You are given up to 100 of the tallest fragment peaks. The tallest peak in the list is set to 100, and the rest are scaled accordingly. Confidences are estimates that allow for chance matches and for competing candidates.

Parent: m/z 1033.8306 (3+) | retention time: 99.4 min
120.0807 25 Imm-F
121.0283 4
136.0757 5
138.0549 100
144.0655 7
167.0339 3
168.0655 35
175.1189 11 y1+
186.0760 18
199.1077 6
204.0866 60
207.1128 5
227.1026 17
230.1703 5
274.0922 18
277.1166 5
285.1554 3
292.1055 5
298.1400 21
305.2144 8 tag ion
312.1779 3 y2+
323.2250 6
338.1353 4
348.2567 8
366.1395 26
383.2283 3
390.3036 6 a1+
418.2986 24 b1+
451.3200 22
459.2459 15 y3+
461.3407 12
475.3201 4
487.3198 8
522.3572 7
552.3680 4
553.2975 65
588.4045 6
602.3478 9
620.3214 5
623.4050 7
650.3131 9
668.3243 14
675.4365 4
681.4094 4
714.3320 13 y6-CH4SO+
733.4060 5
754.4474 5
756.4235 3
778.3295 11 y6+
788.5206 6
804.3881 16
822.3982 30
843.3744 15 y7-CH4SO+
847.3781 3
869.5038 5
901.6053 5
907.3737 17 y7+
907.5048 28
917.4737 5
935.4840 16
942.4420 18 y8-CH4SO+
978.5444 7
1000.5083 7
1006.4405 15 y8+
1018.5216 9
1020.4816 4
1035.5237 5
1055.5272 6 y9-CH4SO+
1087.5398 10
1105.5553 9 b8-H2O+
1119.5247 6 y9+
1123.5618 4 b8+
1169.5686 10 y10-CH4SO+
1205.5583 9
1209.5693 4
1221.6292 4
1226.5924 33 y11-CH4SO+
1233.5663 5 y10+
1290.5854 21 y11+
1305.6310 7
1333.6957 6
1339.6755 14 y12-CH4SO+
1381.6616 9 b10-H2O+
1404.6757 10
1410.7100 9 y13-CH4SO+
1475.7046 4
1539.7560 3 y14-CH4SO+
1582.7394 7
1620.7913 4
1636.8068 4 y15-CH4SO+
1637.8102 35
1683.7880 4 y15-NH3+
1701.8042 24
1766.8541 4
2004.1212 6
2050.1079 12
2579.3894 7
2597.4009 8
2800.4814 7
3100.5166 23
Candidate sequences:
1. (+304.21)-IC(+47.98)DPGLTAFEPEALGNLVEGM(+15.99)DFHR, probability 35%
Precursor neutral mass: 3098.470 Da

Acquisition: The biological material was derived from Rattus norvegicus. Recorded for this sample: material: hippocampus; time: aged (70 weeks old at start); tmt mix: ethanol gavage and water gavage rats; fraction: 20. Enzymatic digestion was performed using trypsin. What were the spectra measured on? Q Exactive HF.